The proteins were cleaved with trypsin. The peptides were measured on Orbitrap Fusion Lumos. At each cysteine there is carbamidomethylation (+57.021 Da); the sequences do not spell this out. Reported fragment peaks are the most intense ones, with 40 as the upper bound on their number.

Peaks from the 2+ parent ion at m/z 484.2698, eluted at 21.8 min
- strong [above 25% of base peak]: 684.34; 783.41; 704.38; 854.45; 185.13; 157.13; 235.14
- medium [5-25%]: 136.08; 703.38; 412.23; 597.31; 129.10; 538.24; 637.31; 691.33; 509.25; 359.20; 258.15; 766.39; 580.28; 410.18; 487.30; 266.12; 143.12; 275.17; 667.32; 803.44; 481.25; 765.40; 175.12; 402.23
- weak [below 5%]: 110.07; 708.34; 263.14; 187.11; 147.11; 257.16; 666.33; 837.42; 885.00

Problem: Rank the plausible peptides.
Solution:
1. LAVSNAHQK | 0.99

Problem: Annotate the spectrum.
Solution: 684.34 is y_6, 783.41 is y_7, 854.45 is y_8, 185.13 is b_2, 157.13 is a_2, 412.23 is y_3, 597.31 is y_5, 129.10 is y_1-H2O, 258.15 is y_2-NH3, 766.39 is y_7-NH3, 580.28 is y_5-NH3, 410.18 is internal SNAH, 266.12 is internal HQ, 275.17 is y_2, 667.32 is y_6-NH3, 765.40 is y_7-H2O, 110.07 is H immonium, 187.11 is internal VS, 147.11 is y_1, 257.16 is y_2-H2O, 666.33 is y_6-H2O, 837.42 is y_8-NH3

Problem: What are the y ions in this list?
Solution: y1, y2, y3, y5, y6, y7 and y8.

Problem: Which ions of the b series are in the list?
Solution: b2.

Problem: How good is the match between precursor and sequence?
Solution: Theoretical m/z = 484.2696, thus error = +0.4 ppm.

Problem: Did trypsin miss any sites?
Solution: None were missed.